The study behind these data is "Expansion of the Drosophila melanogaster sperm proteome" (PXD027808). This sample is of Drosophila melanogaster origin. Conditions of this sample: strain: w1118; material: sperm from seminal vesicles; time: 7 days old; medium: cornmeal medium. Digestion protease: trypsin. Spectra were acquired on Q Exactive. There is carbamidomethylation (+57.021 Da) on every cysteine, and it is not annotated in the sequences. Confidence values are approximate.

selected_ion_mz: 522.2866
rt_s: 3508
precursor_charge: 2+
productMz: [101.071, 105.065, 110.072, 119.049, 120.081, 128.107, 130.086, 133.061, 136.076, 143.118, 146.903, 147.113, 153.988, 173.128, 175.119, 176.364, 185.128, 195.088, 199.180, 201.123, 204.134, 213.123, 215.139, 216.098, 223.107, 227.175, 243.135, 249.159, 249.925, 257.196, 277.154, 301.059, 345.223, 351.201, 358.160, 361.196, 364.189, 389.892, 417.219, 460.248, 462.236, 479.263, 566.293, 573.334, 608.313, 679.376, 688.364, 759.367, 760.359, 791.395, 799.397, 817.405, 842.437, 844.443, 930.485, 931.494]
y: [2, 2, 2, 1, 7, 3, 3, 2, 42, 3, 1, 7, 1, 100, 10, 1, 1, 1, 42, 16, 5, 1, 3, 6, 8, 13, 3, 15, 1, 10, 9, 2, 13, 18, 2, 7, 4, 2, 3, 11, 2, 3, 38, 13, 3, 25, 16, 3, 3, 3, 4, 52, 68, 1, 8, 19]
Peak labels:
m/z 817.405: y7
m/z 199.180: a2
m/z 688.364: y6
m/z 345.223: y3
m/z 573.334: y5
m/z 227.175: b2
m/z 460.248: y4
m/z 175.119: y1
m/z 930.485: y8
m/z 799.397: y7-H2O
m/z 358.160: int. LED
Proposed sequence: ILEDLDAVR
ID confidence: 90%
PTMs: none | Elemental formula: C45H78N12O16 | Error: -6.9 ppm | Intensity explained: 29% | Bond coverage: 7 of 8 | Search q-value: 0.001 | Protein: Armadillo repeat-containing protein gudu (gudu, Q9VM21) | Protein positions: 454-462 | Neutral mass: 1042.559 Da | Order taken from the database: A7-V8